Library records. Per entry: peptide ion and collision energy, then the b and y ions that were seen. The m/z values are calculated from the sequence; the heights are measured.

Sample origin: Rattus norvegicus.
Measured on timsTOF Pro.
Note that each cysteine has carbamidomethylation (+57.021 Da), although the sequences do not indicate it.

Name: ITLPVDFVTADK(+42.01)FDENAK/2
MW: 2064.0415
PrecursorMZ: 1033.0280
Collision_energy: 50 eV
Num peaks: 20
332.19 278 y3
425.28 308 b4
461.24 404 y4
524.34 318 b5
576.26 66 y5
639.37 999 b6
723.33 596 y6
786.44 298 b7
885.51 298 b8
893.44 308 y7
986.56 267 b9
1008.46 459 y8
1057.59 318 b10
1079.50 121 y9
1172.62 172 b11
1180.55 666 y10
1279.62 242 y11
1342.73 111 b12
1426.68 192 y12
1541.71 111 y13

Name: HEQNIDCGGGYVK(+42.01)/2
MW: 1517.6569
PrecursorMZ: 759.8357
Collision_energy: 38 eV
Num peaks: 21
189.12 221 y1
267.11 144 b2
288.19 999 y2
395.17 163 b3
451.26 301 y3
508.28 157 y4
509.21 340 b4
565.30 267 y5
622.29 778 b5
622.32 202 y6
737.32 457 b6
782.35 174 y7
897.35 337 b7
897.38 258 y8
954.37 166 b8
1010.46 107 y9
1011.39 291 b9
1068.42 527 b10
1124.50 74 y10
1231.48 499 b11
1330.55 341 b12

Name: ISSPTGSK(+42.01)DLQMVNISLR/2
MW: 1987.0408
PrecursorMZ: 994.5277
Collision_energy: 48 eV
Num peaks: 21
288.16 877 b3
288.20 744 y2
375.24 669 y3
486.26 500 b5
488.32 811 y4
543.28 537 b6
602.36 999 y5
630.31 603 b7
701.43 914 y6
800.41 415 b8
832.47 763 y7
915.44 490 b9
960.53 170 y8
1028.53 339 b10
1073.61 462 y9
1156.58 565 b11
1188.64 622 y10
1287.62 85 b12
1358.75 311 y11
1500.74 688 b14
1700.90 349 y15

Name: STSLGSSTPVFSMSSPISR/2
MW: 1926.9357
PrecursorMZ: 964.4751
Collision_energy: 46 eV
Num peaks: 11
533.26 761 b6
646.35 999 y6
777.39 476 y7
864.42 333 y8
1011.49 666 y9
1110.56 904 y10
1207.61 936 y11
1308.66 174 y12
1395.69 714 y13
1482.73 349 y14
1652.83 174 y16

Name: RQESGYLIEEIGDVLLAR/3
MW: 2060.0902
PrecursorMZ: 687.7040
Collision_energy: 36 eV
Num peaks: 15
359.24 803 y3
372.22 608 y7++
472.32 525 y4
571.39 350 y5
614.35 474 y11++
686.42 93 y6
688.35 762 b12++
721.33 608 b6
743.44 999 y7
834.41 371 b7
856.53 484 y8
947.49 577 b8
1076.54 237 b9
1114.61 608 y10
1205.58 453 b10

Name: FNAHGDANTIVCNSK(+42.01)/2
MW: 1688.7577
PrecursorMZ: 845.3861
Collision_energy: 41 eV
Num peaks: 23
262.12 29 b2
276.16 591 y2
333.16 204 b3
390.20 437 y3
470.21 99 b4
527.24 243 b5
550.23 999 y4
642.26 209 b6
649.30 839 y5
713.30 285 b7
762.38 272 y6
827.34 282 b8
863.43 94 y7
928.39 246 b9
977.47 243 y8
1041.47 515 b10
1048.51 186 y9
1140.54 557 b11
1220.56 81 y11
1300.57 201 b12
1414.62 144 b13
1428.65 81 y13
1501.65 86 b14